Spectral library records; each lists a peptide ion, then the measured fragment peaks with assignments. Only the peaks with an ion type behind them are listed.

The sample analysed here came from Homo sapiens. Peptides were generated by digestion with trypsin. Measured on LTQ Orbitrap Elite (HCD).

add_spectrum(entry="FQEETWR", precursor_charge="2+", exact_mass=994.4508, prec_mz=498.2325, x=[120.081,159.092,175.119,259.109,276.135,344.174,361.198,415.695,462.247,573.283,591.290,720.332,831.361,848.392], i=[1.000,0.023,0.126,0.077,0.131,0.022,0.043,0.095,0.096,0.027,0.137,0.722,0.233,0.121], ion=["immonium F","immonium W","y1","b2-NH3","b2","y2-NH3","y2","y6-H2O++","y3","y4-H2O","y4","y5","y6-NH3","y6"])
Match probability: 99%

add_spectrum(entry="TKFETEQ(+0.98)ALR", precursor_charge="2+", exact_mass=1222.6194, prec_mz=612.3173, x=[175.119,212.140,230.150,377.220,603.310,617.326,718.379,847.414,994.484], i=[0.177,0.083,0.263,0.133,0.084,0.073,0.205,0.309,1.000], ion=["y1","b2-H2O","b2","b3","p-H2O++","y5","y6","y7","y8"])
Match probability: 90%

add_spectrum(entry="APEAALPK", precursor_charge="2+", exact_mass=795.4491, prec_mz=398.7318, x=[129.103,130.087,141.103,147.114,169.098,226.154,244.166,272.123,298.142,363.213,369.176,428.288,482.263,499.326,628.369], i=[0.230,0.073,0.170,0.096,0.081,0.054,0.326,0.049,0.103,1.000,0.054,0.050,0.120,0.159,0.286], ion=["y1-H2O","y1-NH3","a2","y1","b2","y2-H2O","y2","EAA internal","b3","y7++","b4","y4","PEAAL internal","y5","y6"])
Match probability: 99%

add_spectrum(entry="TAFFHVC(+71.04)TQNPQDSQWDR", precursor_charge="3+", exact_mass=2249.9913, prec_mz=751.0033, x=[120.081,145.097,173.092,175.119,226.120,341.147,476.226,507.719,516.232,604.290,691.316,703.365,806.339,877.417,934.417,1031.458,1106.516,1145.487,1220.568], i=[0.351,0.431,0.294,0.359,0.278,0.218,0.178,0.195,0.783,0.278,0.372,0.268,0.742,0.166,0.338,1.000,0.180,0.174,0.318], ion=["immonium F","a2","b2","y1","PQ internal","PQD internal","y3","y8-NH3++","y8++","b5","y5","b6","y6","b7","y7","y8","b9","y9","b10"])
Match probability: 90%